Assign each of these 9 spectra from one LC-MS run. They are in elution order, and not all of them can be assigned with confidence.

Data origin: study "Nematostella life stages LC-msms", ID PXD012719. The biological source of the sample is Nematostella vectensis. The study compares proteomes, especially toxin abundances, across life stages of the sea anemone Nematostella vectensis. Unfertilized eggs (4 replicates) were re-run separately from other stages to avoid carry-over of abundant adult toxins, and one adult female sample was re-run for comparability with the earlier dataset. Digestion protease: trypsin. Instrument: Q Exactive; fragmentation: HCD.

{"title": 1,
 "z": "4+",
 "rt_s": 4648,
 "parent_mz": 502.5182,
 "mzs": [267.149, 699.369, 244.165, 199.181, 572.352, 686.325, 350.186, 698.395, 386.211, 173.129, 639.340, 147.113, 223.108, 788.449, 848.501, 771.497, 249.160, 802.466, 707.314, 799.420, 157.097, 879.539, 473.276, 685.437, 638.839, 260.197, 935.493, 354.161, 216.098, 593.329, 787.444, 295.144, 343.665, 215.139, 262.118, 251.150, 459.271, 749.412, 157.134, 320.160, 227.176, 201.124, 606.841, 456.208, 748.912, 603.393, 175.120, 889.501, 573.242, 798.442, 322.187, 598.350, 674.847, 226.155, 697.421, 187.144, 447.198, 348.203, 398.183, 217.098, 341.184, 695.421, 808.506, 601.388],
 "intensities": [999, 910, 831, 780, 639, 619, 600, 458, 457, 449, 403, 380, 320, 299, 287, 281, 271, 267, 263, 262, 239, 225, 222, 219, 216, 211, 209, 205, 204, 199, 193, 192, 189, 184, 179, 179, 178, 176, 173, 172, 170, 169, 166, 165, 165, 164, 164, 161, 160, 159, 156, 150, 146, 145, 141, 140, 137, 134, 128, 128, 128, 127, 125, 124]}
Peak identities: 147.113 y1 +K, 244.165 y2 +P, 473.276 y5 +GAT, 699.369 y7 +PE, 350.186 y7++, 798.442 y8 +V, 935.493 y9 +H, 593.329 y11++ +HL, 698.395 y13++ +PI, 748.912 y14++ +T, 295.144 b2 +FF, 226.155 y2-H2O, 341.184 y7-H2O++, 267.149 a2, 348.203 int(PIH), 456.208 int(PEGAT), 598.350 int(PIHLH), 749.412 y14++ M+1
What it could be:
  FFNTTPIHLHVPEGATPK selected as M+1, 0.98

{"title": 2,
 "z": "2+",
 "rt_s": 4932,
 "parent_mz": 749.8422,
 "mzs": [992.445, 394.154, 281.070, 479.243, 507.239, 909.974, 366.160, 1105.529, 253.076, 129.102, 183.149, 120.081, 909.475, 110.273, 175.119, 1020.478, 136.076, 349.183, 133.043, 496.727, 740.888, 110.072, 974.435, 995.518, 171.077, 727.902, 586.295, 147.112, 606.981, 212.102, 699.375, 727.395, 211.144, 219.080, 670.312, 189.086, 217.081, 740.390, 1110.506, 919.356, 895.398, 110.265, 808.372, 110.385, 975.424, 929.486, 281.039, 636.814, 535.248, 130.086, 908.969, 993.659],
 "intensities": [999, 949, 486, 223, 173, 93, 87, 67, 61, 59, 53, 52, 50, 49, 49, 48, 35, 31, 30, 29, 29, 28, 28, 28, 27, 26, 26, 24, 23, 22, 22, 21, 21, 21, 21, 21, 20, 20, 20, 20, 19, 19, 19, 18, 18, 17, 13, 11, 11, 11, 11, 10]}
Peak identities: 175.119 y1 +R, 349.183 y3 +SS, 535.248 y5 +GE, 895.398 y8 +SC[Carbamidomethyl]L, 992.445 y9 +P, 496.727 y9++, 1105.529 y10 +I, 281.070 b2 +C[Pyro-carbamidomethyl]H, 394.154 b3 +L, 507.239 b4 +I, 974.435 y9-H2O, 975.424 y9-NH3, 253.076 a2, 366.160 a3, 479.243 a4, 183.149 int(IP-CO), 189.086 int(ES-CO), 211.144 int(IP), 217.081 int(ES), 110.072 imm(H), 133.043 imm(C(cam))
What it could be:
  C[Pyro-carbamidomethyl]HLIPSC[Carbamidomethyl]LGESSR, 0.75

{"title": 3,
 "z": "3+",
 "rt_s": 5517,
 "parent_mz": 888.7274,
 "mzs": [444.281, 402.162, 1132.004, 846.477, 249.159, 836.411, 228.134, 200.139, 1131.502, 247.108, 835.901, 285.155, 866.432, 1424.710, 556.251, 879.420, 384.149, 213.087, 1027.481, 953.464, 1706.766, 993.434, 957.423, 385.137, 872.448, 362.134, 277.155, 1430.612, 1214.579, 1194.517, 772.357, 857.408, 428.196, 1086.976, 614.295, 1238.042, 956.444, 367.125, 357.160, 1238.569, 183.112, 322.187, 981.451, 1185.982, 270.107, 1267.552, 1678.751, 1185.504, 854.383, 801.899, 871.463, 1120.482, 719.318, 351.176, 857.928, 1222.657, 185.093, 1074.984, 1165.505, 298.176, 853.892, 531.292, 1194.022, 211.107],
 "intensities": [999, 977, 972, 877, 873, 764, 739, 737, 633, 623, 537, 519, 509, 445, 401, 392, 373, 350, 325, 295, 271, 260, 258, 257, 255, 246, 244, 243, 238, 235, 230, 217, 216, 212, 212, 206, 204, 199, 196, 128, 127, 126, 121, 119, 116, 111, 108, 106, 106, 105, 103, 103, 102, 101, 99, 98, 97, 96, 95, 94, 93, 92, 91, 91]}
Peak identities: 402.162 y4, 957.423 y9, 1120.482 y10 +Y, 1194.022 y20++, 277.155 b2 +YL, 981.451 b7, 1238.569 b9 +PC[Carbamidomethyl], 772.357 b12++ +PAH, 1706.766 b13 +Y, 853.892 b13++, 1131.502 b18++, 384.149 y4-H2O, 385.137 y4-NH3, 1185.504 y20-NH3++, 249.159 a2, 1132.004 b18++ M+1, 1194.517 y20++ M+1
What it could be:
  YLWTC[Carbamidomethyl]TRPC[Carbamidomethyl]PAHYPWTGNPDGN selected as M+1, 0.80

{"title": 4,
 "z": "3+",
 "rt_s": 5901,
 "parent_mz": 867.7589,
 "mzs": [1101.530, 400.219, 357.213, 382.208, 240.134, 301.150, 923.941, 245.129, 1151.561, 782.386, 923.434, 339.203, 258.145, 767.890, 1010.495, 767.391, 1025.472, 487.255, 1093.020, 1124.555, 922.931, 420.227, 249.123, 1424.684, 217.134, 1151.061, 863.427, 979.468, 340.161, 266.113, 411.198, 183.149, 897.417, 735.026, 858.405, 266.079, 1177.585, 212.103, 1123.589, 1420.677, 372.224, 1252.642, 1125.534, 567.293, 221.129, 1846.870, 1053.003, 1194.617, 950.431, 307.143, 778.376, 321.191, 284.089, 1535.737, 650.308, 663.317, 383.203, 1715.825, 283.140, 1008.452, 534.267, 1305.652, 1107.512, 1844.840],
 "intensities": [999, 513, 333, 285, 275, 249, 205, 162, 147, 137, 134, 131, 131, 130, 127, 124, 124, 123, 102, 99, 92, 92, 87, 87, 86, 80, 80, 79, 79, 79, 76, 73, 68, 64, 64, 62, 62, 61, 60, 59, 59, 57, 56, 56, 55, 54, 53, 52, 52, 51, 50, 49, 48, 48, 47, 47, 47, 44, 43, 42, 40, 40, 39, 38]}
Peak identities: 420.227 y3 +C[Carbamidomethyl]IK, 567.293 y4 +F, 782.386 y6 +TN, 897.417 y7 +D, 1025.472 y8 +Q, 1252.642 y10 +KV, 1424.684 y12 +GD, 1715.825 y14 +YQ, 858.405 y14++, 1844.840 y15 +E, 922.931 y15++, 979.468 y16++ +I, 1053.003 y17++ +F, 1101.530 y18++ +P, 1151.061 y19++ +V, 301.150 b2 +[Carbamyl]-EK, 400.219 b3 +V, 1177.585 b9, 1008.452 y8-NH3, 1107.512 y9-NH3, 1093.020 y18-NH3++, 283.140 b2-H2O, 382.208 b3-H2O, 240.134 b4-H2O++, 372.224 a3, 217.134 int(PF-CO), 245.129 int(PF), 487.255 int(PFIE), 778.376 int(PFIEYQ), 923.434 y15++ M+1, 923.941 y15++ M+2, 1151.561 y19++ M+1
What it could be:
  [Carbamyl]-EKVPFIEYQGDKVQDTNFC[Carbamidomethyl]IK, 0.75
  EK[Carbamyl]VPFIEYQGDKVQDTNFC[Carbamidomethyl]IK, 0.15
The site of the modification is ambiguous.

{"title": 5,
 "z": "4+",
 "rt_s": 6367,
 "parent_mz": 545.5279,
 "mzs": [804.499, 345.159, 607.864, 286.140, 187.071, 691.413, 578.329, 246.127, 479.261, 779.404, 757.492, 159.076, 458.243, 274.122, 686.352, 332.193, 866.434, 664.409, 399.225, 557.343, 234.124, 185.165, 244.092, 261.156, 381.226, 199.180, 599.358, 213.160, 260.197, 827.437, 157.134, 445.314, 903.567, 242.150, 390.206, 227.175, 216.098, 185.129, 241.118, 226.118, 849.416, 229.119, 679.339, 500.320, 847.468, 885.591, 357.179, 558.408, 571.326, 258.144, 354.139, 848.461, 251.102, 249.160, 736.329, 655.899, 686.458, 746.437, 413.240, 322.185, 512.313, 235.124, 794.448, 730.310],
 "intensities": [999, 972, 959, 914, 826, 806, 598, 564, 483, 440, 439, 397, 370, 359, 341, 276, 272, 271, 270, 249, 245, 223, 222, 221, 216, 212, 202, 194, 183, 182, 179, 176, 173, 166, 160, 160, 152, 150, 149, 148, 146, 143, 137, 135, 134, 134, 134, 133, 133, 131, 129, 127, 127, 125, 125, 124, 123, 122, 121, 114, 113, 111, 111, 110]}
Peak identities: 381.226 y3 +PHK, 779.404 y7, 390.206 y7++, 866.434 y8 +S, 730.310 b7, 849.416 y8-NH3, 354.139 b4-NH3
What it could be:
  QGQGMVELLDQLSPETAPHK selected as M+1, 0.60

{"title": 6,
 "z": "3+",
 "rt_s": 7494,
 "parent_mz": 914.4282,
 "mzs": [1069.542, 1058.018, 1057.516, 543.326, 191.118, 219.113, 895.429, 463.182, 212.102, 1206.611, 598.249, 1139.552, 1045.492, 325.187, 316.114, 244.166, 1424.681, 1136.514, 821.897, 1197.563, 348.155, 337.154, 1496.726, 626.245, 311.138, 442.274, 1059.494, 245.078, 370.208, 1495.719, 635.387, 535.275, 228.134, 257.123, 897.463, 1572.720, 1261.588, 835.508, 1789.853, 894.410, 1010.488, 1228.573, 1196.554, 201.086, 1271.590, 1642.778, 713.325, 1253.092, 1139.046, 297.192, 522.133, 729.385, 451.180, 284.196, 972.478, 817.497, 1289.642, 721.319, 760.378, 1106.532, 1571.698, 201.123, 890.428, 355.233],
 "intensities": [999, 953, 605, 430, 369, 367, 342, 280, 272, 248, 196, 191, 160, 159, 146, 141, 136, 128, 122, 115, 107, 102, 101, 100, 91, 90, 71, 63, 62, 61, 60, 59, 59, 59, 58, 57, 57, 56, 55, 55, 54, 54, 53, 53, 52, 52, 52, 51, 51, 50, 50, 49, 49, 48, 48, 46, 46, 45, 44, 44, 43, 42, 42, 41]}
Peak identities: 442.274 y4, 543.326 y5 +T, 729.385 y7 +AD, 972.478 y9 +GW, 1069.542 y10 +P, 535.275 y10++, 1206.611 y11 +H, 1424.681 y13 +SM, 1495.719 y14 +A, 1642.778 y15 +F, 821.897 y15++, 1789.853 y16 +F, 895.429 y16++, 1057.516 y19++ +PNI, 1139.046 y20++ +Y, 1196.554 y21++ +D, 219.113 b2 +FA, 348.155 b3 +E, 463.182 b4 +D, 626.245 b5 +Y, 897.463 y8-H2O, 191.118 a2, 598.249 a5, 201.086 int(AE), 212.102 int(PN), 228.134 int(NI), 245.078 int(ED), 316.114 int(AED), 325.187 int(PNI), 1058.018 y19++ M+1, 1139.552 y20++ M+1, 1496.726 y14 M+1
What it could be:
  FAEDYPNIFFASMHPGWADTPAVR selected as M+2, 0.98

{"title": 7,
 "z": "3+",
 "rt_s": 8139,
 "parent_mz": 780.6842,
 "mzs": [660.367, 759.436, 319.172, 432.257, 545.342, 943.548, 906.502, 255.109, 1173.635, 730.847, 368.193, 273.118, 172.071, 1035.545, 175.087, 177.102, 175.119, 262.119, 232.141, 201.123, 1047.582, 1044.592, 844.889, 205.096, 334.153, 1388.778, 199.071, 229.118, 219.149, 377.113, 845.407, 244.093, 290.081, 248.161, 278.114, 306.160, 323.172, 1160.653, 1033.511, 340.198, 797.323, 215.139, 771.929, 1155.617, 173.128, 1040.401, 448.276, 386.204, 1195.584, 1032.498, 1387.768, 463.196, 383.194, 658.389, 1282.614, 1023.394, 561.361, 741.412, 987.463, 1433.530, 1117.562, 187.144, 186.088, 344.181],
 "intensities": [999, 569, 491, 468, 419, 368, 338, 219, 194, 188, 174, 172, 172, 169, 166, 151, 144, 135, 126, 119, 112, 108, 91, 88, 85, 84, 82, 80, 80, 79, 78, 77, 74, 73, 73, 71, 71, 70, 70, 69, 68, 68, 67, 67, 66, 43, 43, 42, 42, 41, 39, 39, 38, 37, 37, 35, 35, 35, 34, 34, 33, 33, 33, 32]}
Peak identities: 175.119 y1 +R, 232.141 y2 +G, 319.172 y3 +S, 432.257 y4 +L, 545.342 y5 +I, 660.367 y6 +D, 759.436 y7 +V, 906.502 y8 +F, 1035.545 y9 +E, 1195.584 y10 +C[Carbamidomethyl], 1282.614 y11 +S, 205.096 b2 +GF, 1433.530 b12, 741.412 y7-H2O, 334.153 b3-H2O, 797.323 b7-NH3, 1040.401 b9-NH3, 177.102 a2, 173.128 int(LS-CO), 186.088 int(NA), 201.123 int(LS), 229.118 int(DI), 244.093 int(NE), 262.119 int(FN), 278.114 int(NY), 290.081 int(C[Carbamidomethyl]E), 377.113 int(ESC[Carbamidomethyl]), 463.196 int(NYNA)
What it could be:
  GFFNYNANESC[Carbamidomethyl]EFVDILSGR selected as M+1, 0.90

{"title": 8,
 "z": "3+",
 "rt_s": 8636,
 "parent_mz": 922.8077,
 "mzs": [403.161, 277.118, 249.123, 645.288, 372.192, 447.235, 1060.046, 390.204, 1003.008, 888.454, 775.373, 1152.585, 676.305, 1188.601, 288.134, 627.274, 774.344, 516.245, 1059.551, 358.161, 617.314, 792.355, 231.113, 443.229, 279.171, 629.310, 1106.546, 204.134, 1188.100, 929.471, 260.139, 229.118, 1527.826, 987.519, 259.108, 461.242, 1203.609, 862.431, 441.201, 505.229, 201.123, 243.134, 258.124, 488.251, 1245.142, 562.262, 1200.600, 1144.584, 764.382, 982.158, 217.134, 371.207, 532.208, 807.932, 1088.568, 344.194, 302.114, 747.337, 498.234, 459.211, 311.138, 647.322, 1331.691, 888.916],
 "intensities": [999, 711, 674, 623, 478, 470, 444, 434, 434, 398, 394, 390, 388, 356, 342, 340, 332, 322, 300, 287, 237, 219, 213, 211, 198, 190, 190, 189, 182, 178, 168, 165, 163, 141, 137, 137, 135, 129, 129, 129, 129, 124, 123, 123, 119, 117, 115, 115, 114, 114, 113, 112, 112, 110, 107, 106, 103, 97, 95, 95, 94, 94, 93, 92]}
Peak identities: 204.134 y2 +GK, 447.235 y4 +GW, 562.262 y5 +D, 676.305 y6 +N, 775.373 y7 +V, 888.454 y8 +L, 987.519 y9 +V, 1088.568 y10 +T, 1203.609 y11 +D, 1331.691 y12 +K, 1527.826 y14 +PV, 807.932 y15++ +S, 929.471 y17++ +NE, 1003.008 y18++ +F, 1059.551 y19++ +L, 1152.585 y20++ +W, 277.118 b2 +EF, 390.204 b3 +L, 461.242 b4 +A, 647.322 b5 +W, 1188.100 b21++, 259.108 b2-H2O, 372.192 b3-H2O, 443.229 b4-H2O, 629.310 b5-H2O, 249.123 a2, 201.123 int(TV), 258.124 int(AW), 371.207 int(LAW), 1060.046 y19++ M+1, 1188.601 b21++ M+1
What it could be:
  EFLAWLFNESPVKDTVLVNDGWGK selected as M+2, 0.99

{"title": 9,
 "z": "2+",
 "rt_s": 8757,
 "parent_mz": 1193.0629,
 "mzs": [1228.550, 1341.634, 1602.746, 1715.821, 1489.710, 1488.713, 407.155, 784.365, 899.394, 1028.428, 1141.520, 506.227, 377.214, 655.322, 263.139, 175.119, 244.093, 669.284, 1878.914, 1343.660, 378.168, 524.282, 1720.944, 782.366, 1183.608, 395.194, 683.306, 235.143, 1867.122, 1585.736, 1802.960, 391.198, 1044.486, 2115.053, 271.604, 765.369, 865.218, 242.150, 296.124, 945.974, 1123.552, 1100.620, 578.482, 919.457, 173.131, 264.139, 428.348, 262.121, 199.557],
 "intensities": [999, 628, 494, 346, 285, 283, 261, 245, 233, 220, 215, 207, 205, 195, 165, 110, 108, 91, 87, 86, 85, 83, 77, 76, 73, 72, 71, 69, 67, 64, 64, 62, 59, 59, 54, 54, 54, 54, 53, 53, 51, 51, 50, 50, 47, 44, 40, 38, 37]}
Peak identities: 175.119 y1 +R, 377.214 y3 +TT, 524.282 y4 +F, 655.322 y5 +M, 784.365 y6 +E, 899.394 y7 +D, 1028.428 y8 +E, 1141.520 y9 +L, 1228.550 y10 +S, 1341.634 y11 +I, 1488.713 y12 +F, 1602.746 y13 +N, 1715.821 y14 +L, 263.139 b2 +VY, 378.168 b3 +D, 506.227 b4 +Q, 669.284 b5 +Y, 782.366 b6 +L, 1585.736 y13-NH3, 235.143 a2, 244.093 int(DQ), 391.198 int(YLN), 407.155 int(YDQ), 1489.710 y12 M+1
What it could be:
  VYDQYLNFISLEDEMFTTR selected as M+1, 0.99